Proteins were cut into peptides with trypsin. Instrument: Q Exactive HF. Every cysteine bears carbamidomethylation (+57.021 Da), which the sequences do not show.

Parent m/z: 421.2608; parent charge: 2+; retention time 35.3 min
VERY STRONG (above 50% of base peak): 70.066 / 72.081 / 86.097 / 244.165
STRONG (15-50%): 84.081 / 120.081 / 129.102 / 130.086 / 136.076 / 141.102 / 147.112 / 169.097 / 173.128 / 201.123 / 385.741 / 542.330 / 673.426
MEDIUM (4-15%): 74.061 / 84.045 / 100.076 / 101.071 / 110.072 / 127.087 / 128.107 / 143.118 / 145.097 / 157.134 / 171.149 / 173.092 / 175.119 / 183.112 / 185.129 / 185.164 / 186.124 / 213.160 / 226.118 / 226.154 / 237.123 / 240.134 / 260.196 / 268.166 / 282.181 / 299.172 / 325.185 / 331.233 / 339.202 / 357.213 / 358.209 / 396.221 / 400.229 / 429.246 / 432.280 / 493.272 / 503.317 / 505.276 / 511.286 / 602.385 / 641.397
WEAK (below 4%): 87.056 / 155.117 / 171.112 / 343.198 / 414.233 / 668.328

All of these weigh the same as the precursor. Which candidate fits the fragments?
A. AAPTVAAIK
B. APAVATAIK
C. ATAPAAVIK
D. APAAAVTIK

Which one? B, APAVATAIK. How many b and y ions match? 7 for A, 12 for B, 4 for C and 7 for D.

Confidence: high
Fragment annotation: 70.066 [P immonium] | 72.081 [V immonium] | 74.061 [T immonium] | 84.081 [K-NH3 immonium] | 86.097 [L/I immonium] | 129.102 [y1-H2O] | 130.086 [y1-NH3] | 141.102 [a2] | 143.118 [int(AV-CO)] | 145.097 [int(AT-CO)] | 147.112 [y1] | 157.134 [int(AI-CO)] | 169.097 [b2] | 171.112 [int(AV)] | 173.092 [int(AT)] | 185.129 [int(AI)] | 240.134 [b3] | 260.196 [y2] | 268.166 [int(PAV)] | 331.233 [y3] | 339.202 [b4] | 343.198 [int(AVAT)] | 357.213 [int(ATAI)] | 385.741 [y8++] | 432.280 [y4] | 493.272 [b6-H2O] | 503.317 [y5] | 511.286 [b6] | 602.385 [y6] | 673.426 [y7]